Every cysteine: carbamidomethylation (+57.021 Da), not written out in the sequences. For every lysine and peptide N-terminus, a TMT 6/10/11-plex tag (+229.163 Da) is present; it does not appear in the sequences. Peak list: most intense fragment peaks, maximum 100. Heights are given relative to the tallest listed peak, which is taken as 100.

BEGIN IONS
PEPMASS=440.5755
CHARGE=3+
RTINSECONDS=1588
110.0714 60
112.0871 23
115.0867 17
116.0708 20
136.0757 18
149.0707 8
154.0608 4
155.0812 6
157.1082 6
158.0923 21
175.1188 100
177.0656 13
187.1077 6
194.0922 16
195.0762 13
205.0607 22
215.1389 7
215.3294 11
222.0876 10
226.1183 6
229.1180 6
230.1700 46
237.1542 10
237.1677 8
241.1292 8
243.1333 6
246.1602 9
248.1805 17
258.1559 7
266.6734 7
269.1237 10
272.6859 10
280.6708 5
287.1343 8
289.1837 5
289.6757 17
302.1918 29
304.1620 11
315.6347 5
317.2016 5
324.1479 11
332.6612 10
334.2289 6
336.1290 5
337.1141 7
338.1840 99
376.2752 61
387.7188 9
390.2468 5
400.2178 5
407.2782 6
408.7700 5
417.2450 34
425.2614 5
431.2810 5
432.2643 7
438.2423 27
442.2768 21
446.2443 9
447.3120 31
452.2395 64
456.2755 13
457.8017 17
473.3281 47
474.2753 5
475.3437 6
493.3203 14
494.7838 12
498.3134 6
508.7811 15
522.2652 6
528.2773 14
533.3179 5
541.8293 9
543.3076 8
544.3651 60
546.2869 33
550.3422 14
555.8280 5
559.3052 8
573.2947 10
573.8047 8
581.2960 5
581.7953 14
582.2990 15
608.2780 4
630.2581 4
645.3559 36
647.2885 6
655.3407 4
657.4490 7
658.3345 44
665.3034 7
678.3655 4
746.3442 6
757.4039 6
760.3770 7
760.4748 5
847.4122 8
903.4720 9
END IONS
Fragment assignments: imm(R-NH3) at 112.0871, y_1-H2O at 157.1082, y_1-NH3 at 158.0923, y_1 at 175.1188, whole tag at 230.1700, b_2^2 at 237.1542, b_3^2 at 280.6708, y_2-NH3 at 287.1343, y_2 at 304.1620, b_1 at 317.2016, b_4^2 at 338.1840, b_5^2 at 387.7188, y_3-NH3 at 400.2178, y_3 at 417.2450, b_6^2 at 452.2395, b_2-NH3 at 456.2755, b_7^2 at 508.7811, y_4-H2O at 528.2773, b_3-NH3 at 543.3076, y_4 at 546.2869, y_5 at 645.3559, b_4-NH3 at 658.3345, b_5-NH3 at 757.4039, y_6 at 760.3770, y_7 at 847.4122, b_6 at 903.4720
Ranked matches:
#1 SRSDVELER 99%
Mods: only the fixed ones | Chemical formula: C51[13C]4H95N16[15N]O20 | Calculated monoisotopic mass: 1318.7044 Da | Error: +0.2 ppm | Intensity explained: 41% | Cleavages seen: 8 of 8 | Order not shown by the fragments: none

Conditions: Protease used: trypsin.